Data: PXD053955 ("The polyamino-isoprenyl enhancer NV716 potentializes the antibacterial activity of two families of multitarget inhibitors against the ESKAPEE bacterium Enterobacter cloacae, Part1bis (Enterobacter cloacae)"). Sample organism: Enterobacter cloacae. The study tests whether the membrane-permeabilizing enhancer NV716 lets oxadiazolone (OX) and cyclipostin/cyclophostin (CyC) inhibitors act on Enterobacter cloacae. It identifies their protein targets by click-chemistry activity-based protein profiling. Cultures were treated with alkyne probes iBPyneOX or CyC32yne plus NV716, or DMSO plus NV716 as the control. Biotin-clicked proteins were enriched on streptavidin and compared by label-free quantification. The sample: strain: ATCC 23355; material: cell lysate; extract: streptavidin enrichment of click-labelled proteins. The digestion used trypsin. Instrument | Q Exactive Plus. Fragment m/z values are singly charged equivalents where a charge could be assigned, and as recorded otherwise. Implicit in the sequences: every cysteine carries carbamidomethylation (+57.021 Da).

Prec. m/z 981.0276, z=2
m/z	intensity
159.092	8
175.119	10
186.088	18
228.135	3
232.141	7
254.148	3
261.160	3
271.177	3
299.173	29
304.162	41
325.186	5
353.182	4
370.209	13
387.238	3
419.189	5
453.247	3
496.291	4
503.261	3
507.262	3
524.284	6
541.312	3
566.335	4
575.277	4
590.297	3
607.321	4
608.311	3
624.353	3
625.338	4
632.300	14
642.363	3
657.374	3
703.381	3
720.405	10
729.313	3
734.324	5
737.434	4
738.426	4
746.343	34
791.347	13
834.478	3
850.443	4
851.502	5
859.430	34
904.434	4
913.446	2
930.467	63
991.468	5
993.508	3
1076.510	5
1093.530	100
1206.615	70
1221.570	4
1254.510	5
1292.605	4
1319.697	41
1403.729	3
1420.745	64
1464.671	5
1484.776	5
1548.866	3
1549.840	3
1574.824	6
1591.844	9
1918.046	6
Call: ANLAK(carb)TLLYAINGGVDER 90%
Elemental formula: C85H141N25O28 | Theoretical neutral mass: 1960.0378 Da | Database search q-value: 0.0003 | Species: Enterobacter cloacae | Neutral mass: 1960.041 Da
Explained peaks: 175.119 -> y1, 304.162 -> y2, 419.189 -> y3, 575.277 -> y5, 632.300 -> y6, 746.343 -> y7, 859.430 -> y8, 930.467 -> y9, 1093.530 -> y10, 1206.615 -> y11, 1319.697 -> y12, 1420.745 -> y13, 1591.844 -> y14, 186.088 -> b2, 299.173 -> b3, 370.209 -> b4, 541.312 -> b5, 642.363 -> b6, 729.313 -> y7-17, 913.446 -> y9-17, 1076.510 -> y10-17, 1403.729 -> y13-17, 1574.824 -> y14-17, 353.182 -> b4-17, 524.284 -> b5-17, 624.353 -> b6-18, 625.338 -> b6-17, 737.434 -> b7-18, 851.502 -> b8-17, 271.177 -> a3, 228.135 -> int NL